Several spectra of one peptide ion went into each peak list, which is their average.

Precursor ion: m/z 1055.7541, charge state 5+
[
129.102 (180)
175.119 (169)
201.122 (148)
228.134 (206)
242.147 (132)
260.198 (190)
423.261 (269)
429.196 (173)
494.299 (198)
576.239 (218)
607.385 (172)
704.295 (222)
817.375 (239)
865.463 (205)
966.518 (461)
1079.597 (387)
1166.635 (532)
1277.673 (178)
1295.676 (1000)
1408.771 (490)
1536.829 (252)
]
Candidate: ENEVALRQSVEADINGLRRVLDELTLTKADLEM(ox)QIESLTEELAYLK (prob. 60%)
Matched peaks: 129.102 y1-H2O, 201.122 int. SL, 228.134 int. IN, 242.147 int. QI, 260.198 y2, 423.261 y3, 429.196 int. EADI, 494.299 y4, 607.385 y5, 865.463 y7, 966.518 y8, 1079.597 y9, 1166.635 y10, 1277.673 y11-H2O, 1295.676 y11, 1408.771 y12, 1536.829 y13

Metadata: Sample: Homo sapiens. Acquired with HCD fragmentation.